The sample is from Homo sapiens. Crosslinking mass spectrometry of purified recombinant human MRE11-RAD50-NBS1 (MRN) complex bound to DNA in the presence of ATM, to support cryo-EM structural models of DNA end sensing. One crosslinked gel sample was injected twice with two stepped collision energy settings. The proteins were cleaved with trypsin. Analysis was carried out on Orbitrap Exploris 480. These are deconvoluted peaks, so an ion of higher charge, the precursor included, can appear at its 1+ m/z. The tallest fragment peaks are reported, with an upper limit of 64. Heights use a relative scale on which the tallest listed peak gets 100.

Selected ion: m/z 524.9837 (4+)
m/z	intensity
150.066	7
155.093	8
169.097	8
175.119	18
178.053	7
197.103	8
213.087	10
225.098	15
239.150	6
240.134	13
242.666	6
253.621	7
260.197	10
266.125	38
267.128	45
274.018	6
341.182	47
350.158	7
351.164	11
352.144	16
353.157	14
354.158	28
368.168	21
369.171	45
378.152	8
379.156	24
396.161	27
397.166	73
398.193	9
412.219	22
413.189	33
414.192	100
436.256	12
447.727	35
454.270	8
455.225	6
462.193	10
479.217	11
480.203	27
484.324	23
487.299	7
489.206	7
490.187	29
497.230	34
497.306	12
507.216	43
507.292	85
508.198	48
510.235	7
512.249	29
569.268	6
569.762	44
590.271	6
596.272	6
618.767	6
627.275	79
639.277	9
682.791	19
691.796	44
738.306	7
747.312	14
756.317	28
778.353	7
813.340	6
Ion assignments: y_1 175.119, b_2-H2O 239.150, b_2-NH3 240.134, y_6^2+ 398.193, y_7^2+ 447.727, b_4-NH3 455.225, b_8^2+ 480.203, y_4 510.235, y_8^2+ 512.249, b_5-NH3 569.268, y_9^2+ 569.762, y_10-NH3^2+ 618.767, y_10^2+ 627.275, y_5 639.277, y_11-H2O^2+ 682.791, y_11^2+ 691.796, y_12-H2O^2+ 747.312, y_12^2+ 756.317, y_6-NH3 778.353, y_13^2+ 813.340
Candidate: QKNTNEEDDEVREAM[Dioxidation]TR
ID confidence: highly likely, 90%
Not ruled out: -
Modified residues: dioxidation on M15 | Chemical formula: C80H133N27O37S | Monoisotopic mass: 2095.9076 Da | Error: -0.9 ppm | Cleavages seen: 11 of 16 | Protein: Double-strand break repair protein MRE11 (MRE11, P49959) | Species: Homo sapiens | Precursor neutral mass: 2095.906 Da